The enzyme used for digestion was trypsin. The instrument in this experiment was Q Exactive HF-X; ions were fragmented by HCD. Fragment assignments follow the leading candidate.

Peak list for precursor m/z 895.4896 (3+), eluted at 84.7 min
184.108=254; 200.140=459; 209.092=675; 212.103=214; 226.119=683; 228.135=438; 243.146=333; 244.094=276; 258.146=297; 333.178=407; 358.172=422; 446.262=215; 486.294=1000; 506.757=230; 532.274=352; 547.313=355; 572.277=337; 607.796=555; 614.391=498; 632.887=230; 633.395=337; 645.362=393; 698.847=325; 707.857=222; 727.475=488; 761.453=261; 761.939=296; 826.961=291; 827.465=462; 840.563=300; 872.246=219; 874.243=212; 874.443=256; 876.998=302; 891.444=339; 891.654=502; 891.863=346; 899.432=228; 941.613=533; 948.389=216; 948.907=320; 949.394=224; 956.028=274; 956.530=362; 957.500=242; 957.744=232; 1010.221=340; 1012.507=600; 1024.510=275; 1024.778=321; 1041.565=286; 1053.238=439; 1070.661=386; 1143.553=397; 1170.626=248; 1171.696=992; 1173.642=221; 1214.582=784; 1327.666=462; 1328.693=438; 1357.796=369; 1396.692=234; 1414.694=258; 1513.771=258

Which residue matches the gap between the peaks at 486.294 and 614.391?
Difference 128.097, in line with lysine (K) (residue mass 128.095).

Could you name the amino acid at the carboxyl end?
Lysine, K.

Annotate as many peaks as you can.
{"a(2)": 200.140, "b(2)": 228.135, "y(2)-H2O": 258.146, "y(4)": 486.294, "b(8)²⁺": 506.757, "b(9)²⁺": 572.277, "b(10)²⁺": 607.796, "y(5)": 614.391, "b(12)-H2O²⁺": 698.847, "b(12)²⁺": 707.857, "y(6)": 727.475, "y(7)": 840.563, "b(7)": 899.432, "y(8)": 941.613, "b(8)": 1012.507, "y(9)": 1070.661, "b(9)": 1143.553, "y(10)": 1171.696, "b(10)": 1214.582, "b(11)": 1327.666, "y(12)": 1357.796, "b(12)-H2O": 1396.692, "b(12)": 1414.694, "b(13)": 1513.771}

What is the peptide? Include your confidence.
  NLEEQREIMALSVTETLIKPLEK	high

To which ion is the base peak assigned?
The annotation at m/z 486.294 is y(4), which stands for the last 4 residues (PLEK), charge 1+.

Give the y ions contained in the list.
y4, y5, y6, y7, y8, y9, y10 and y12.

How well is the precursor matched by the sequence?
Since the calculated m/z is 895.4895, the error works out to +0.1 ppm.